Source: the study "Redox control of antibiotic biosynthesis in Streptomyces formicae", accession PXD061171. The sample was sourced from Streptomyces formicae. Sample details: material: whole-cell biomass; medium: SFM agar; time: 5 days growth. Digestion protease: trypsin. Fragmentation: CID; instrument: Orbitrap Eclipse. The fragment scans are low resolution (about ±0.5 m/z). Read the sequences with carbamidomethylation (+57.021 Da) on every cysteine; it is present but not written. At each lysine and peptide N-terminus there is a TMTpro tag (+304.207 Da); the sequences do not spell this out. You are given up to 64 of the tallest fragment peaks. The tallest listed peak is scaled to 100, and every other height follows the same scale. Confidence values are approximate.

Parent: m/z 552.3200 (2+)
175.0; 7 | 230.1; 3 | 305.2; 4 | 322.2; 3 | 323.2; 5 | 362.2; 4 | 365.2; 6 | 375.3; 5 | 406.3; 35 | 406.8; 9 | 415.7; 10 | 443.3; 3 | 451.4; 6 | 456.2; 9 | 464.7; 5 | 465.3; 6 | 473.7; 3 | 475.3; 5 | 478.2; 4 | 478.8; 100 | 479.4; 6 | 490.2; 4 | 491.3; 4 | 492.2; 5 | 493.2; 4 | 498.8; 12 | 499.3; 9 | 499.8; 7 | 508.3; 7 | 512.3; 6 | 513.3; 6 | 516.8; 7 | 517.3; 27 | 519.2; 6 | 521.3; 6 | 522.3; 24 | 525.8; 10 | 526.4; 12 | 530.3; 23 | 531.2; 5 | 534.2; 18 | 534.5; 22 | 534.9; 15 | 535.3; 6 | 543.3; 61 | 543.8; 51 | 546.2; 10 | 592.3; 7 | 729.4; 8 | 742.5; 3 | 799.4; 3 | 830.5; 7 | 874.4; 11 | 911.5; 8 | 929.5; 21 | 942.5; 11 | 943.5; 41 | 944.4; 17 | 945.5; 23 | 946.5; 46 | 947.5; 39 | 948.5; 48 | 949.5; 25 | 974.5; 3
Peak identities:
y1+ 175.0
b1+ 362.2
y3+ 375.3
b5++ 415.7
a2+ 465.3
b2-H2O+ 475.3
y4+ 512.3
parent-H2O++ 543.3
b3+ 592.3
b4+ 729.4
y6+ 742.5
b5+ 830.5
b6-H2O+ 911.5
b6+ 929.5
Proposed sequence: GMVHTVR
Confidence in the match: high, 95%
Molecular formula: C41[13C]7H83N13[15N]2O12S
Calculated mass: 1102.6242 Da
Mass error: +1.1 ppm
Explained intensity: 17%
Cleavages seen: 5 of 6
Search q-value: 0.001
Observed mass: 1102.625 Da
Residues whose order the peaks leave open: M2-V3